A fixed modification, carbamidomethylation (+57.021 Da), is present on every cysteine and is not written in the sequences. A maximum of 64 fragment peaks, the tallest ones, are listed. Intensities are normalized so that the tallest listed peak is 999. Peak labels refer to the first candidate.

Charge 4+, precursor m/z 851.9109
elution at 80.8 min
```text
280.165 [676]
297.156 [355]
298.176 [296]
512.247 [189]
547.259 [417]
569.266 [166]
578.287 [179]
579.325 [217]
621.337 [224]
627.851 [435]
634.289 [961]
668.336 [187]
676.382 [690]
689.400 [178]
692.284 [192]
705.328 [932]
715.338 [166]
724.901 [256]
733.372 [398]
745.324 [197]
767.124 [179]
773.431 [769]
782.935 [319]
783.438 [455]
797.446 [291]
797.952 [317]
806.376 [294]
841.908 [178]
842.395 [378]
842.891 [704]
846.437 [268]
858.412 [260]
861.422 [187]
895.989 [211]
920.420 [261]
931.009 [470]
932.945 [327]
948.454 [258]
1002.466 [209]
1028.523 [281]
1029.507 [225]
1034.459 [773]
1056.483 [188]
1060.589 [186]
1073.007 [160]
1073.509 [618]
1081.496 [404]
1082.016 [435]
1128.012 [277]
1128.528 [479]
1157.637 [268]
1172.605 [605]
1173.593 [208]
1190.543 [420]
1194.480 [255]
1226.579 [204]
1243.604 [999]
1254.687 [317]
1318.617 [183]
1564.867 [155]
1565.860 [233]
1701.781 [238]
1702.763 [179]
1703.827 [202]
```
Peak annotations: {"1243.604": "b14", "634.289": "y6", "705.328": "y7", "1034.459": "y10", "842.891": "y18-NH3 2+", "280.165": "internal PVT-H2O", "1190.543": "y12", "547.259": "y5", "1081.496": "y22 2+", "842.395": "y18-H2O 2+", "932.945": "y19 2+", "298.176": "internal PVT", "806.376": "y8", "1028.523": "b11", "920.420": "y9", "1701.781": "y18", "1226.579": "b14-NH3", "1703.827": "b18", "512.247": "internal PSAGAQ", "1318.617": "y13", "715.338": "y15-NH3 2+", "1073.007": "y22-NH3 2+"}
Peptide matches:
- GIPGFGNTGNISGAPVTYPSAGAQGVNNTASGNNSR (0.90)
Modifications: none
Chemical formula: C142H222N46O52
Share of listed intensity explained: 43%
Protein match: ATP-dependent RNA helicase DDX42 (DDX42, Q86XP3)
Location: 762-797
Taxon: Homo sapiens

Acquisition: organism=Homo sapiens. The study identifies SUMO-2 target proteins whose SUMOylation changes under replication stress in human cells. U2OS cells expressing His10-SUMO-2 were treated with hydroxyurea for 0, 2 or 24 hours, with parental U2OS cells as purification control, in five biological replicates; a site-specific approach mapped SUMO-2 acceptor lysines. Sample details: strain: U2OS; treatment: untreated; time: 0 h; extract: His10-SUMO-2 conjugate purification (denaturing). The proteins had been digested by trypsin. MS2 fragmentation method: HCD.